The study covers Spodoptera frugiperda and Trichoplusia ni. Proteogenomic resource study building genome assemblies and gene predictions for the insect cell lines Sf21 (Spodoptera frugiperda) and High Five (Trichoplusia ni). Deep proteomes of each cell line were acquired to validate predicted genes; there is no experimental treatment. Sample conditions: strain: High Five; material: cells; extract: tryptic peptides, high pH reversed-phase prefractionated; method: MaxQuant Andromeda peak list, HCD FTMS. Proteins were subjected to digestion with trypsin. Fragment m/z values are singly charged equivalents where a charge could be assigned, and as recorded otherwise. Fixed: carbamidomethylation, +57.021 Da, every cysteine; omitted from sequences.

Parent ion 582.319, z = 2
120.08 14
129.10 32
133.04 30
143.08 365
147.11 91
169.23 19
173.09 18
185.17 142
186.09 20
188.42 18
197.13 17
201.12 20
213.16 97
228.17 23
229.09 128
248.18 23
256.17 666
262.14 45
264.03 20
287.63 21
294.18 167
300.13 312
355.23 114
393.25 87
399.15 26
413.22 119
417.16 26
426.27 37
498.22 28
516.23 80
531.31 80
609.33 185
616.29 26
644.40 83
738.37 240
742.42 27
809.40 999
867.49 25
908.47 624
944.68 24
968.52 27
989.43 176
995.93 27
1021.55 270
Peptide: (carb)-VLVAESEVFK (85%)
PTMs: carbamylation on the N-terminus | Chemical formula: C53H86N12O17 | Monoisotopic mass: 1162.6234 Da | Bonds covered: 7 of 9 | Precursor neutral mass: 1162.623 Da | Residues whose order the peaks leave open: E5-E7
Peaks accounted for:
- y7, 809.40
- b2, 256.17
- y8, 908.47
- b1, 143.08
- y9, 1021.55
- y6, 738.37
- y2, 294.18
- int. LV-CO, 185.17
- b3, 355.23
- int. LV, 213.16
- y1, 147.11
- y3, 393.25
- b4, 426.27
- y1-H2O, 129.10
- int. AESE, 417.16
- a2, 228.17
- imm F, 120.08